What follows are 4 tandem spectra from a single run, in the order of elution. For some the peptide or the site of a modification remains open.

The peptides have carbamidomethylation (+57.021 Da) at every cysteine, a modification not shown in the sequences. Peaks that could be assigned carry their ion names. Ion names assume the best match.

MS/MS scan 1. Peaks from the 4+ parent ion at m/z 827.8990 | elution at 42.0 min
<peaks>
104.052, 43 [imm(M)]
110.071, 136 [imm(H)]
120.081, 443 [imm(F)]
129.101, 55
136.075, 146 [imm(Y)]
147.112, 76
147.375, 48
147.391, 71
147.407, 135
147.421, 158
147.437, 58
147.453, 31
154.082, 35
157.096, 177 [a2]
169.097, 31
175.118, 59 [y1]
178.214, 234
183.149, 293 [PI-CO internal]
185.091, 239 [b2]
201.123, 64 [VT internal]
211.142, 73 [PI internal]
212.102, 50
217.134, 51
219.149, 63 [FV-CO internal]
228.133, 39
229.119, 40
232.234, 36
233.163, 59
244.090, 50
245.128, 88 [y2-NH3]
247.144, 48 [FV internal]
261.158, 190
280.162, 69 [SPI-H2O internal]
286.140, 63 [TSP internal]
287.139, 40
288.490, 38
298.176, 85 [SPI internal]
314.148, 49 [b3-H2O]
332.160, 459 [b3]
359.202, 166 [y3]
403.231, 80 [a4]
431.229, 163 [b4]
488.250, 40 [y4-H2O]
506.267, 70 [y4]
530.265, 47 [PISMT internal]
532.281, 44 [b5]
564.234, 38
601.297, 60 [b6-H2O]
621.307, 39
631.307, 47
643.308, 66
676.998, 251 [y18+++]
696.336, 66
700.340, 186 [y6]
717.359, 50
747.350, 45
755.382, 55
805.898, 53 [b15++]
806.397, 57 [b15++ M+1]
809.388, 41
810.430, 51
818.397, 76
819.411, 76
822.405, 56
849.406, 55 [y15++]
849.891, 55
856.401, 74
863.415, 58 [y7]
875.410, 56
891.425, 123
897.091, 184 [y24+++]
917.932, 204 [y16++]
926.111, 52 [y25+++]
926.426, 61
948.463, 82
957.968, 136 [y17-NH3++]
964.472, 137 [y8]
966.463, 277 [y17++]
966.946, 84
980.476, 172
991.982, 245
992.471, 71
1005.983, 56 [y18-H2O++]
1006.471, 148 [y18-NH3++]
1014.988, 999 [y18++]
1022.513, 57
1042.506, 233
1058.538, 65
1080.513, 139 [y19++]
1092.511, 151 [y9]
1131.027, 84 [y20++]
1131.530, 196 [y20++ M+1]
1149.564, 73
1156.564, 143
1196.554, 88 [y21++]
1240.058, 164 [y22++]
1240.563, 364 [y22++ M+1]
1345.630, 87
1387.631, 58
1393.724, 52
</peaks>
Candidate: SPFVTSPISMTMPPHGSLQGYQTYGHFPSR via the M+1 peak (confidence 99%)
Intensity explained: 64%; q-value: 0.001

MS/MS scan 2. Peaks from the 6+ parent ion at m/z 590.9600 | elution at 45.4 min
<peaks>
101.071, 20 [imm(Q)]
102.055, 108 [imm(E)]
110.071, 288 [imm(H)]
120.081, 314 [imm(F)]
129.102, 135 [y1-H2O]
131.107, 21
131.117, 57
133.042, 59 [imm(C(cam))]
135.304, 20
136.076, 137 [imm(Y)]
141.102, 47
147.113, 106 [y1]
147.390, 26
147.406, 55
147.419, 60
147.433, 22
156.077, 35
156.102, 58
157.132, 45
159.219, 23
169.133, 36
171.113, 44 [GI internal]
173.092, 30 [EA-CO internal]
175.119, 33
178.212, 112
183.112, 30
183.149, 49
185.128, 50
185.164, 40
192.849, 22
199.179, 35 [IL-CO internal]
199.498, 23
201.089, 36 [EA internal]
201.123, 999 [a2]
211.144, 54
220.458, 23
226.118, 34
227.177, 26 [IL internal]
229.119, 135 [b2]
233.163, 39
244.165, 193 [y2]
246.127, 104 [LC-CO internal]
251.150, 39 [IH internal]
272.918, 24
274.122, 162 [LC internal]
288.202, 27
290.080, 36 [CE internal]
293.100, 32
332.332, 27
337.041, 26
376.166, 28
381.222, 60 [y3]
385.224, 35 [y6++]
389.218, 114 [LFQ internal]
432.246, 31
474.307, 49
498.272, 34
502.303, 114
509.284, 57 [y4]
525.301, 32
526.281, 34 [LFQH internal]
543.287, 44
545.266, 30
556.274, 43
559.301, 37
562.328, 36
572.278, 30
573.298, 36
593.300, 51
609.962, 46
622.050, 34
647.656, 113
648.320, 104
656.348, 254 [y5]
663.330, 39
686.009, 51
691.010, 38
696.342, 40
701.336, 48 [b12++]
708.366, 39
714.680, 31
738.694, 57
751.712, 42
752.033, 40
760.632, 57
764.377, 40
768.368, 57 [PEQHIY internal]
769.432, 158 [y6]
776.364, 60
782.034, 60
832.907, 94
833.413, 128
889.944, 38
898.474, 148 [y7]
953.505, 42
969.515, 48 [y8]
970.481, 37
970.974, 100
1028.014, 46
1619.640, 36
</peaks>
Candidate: DILCLVEHNGIHPEQHIYICEAELFQHPK via the M+1 peak (confidence 85%)
Intensity explained: 56%; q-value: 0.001

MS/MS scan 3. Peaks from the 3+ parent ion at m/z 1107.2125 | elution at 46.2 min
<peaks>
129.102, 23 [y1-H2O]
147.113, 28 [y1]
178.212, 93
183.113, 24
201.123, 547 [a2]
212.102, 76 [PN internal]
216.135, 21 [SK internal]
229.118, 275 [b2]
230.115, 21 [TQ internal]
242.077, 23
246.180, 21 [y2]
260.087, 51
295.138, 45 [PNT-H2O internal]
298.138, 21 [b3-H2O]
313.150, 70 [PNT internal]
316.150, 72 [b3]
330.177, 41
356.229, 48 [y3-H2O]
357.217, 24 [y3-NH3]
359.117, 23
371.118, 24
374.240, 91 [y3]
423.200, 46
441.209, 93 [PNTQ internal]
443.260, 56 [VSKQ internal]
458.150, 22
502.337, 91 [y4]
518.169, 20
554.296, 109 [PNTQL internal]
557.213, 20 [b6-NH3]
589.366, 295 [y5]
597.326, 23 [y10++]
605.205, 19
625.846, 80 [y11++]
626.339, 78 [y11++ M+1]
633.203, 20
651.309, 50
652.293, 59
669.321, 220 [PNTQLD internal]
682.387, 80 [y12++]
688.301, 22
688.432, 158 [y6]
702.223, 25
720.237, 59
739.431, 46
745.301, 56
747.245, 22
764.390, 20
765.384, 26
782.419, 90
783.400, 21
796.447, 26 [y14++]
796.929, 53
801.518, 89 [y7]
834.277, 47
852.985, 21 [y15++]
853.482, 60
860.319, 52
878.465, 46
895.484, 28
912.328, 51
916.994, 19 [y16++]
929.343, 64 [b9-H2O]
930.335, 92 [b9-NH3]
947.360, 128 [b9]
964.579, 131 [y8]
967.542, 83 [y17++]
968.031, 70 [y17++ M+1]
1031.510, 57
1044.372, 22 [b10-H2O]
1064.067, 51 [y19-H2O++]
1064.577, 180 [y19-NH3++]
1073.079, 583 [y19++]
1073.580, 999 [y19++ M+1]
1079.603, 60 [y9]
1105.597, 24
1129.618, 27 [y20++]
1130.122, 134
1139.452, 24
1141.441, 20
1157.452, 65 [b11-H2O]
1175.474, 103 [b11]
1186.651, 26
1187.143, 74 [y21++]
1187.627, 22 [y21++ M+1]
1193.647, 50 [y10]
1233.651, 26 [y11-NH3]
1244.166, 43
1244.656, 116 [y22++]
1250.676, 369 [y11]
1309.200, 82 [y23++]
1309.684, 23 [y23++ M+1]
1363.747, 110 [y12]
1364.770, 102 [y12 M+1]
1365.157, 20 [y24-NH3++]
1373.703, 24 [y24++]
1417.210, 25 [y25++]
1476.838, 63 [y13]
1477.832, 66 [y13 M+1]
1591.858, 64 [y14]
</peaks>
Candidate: DLSNGSEEDN(deam)LPNTQLDLLGNDYLVSKQVK (confidence 60%); DLSNGSEEDNLPN(deam)TQLDLLGNDYLVSKQVK (confidence 20%); DLSNGSEEDNLPNTQ(deam)LDLLGNDYLVSKQVK (confidence 15%)
Same sequence; the site is what is uncertain.

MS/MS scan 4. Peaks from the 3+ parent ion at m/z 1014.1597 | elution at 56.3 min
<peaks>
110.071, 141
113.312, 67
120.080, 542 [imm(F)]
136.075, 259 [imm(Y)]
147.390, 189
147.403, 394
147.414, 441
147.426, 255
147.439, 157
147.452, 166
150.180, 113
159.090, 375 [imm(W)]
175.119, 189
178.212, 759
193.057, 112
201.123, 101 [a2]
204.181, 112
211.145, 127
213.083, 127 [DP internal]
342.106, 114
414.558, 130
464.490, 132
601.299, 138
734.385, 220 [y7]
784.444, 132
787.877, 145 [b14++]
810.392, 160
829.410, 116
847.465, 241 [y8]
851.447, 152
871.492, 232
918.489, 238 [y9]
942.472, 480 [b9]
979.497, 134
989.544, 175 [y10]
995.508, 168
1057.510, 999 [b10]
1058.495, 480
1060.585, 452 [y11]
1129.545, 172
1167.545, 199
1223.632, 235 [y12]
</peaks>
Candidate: DLAARAMNVDPSFWN(deam)QYAAAITNGLAMK (confidence 70%); DLAARAMNVDPSFWNQ(deam)YAAAITNGLAMK (confidence 15%)

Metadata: Recorded for this sample: run type: standard; material: synthetic tryptic peptide pool. Mass spectrometer: Orbitrap Fusion ETD. Fragmentation method: HCD. The peptides are synthetic standards.